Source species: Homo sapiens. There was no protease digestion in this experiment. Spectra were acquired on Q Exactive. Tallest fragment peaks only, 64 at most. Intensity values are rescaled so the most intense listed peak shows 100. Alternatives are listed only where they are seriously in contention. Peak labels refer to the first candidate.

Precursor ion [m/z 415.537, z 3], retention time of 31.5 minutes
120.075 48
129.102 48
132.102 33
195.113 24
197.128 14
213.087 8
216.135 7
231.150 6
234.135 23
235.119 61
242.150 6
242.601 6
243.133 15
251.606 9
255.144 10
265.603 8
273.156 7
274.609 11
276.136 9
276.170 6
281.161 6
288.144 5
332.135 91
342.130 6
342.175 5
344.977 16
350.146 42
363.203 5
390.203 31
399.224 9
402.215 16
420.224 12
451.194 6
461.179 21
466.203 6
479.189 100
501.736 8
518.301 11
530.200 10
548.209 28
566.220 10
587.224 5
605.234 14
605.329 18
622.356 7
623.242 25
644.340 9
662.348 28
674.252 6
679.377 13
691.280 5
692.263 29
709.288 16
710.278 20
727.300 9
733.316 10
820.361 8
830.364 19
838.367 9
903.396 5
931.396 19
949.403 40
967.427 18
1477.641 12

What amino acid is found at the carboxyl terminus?
Leucine or isoleucine, i.e. L/I.

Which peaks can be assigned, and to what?
* 132.102 = y1+
* 213.087 = int. PD
* 216.135 = int. SK
* 235.119 = b2+
* 242.150 = y2-H2O+
* 243.133 = y2-NH3+
* 255.144 = int. GSK-H2O
* 273.156 = int. GSK
* 274.609 = b5-H2O++
* 276.136 = int. FQ
* 276.170 = int. KF
* 332.135 = b3-H2O+
* 342.130 = int. PDE
* 350.146 = b3+
* 363.203 = int. SKF
* 390.203 = y3-NH3+
* 420.224 = int. GSKF
* 451.194 = a4+
* 461.179 = b4-H2O+
* 479.189 = b4+
* 518.301 = y4-NH3+
* 548.209 = b5-H2O+
* 566.220 = b5+
* 605.234 = b6-H2O+
* 605.329 = y5-NH3+
* 622.356 = y5+
* 623.242 = b6+
* 662.348 = y6-NH3+
* 679.377 = y6+
* 692.263 = b7-H2O+
* 710.278 = b7+
* 820.361 = b8-H2O+
* 838.367 = b8+
* 967.427 = b9-H2O+

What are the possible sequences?
HPDESGSKFQL
Match confidence: confident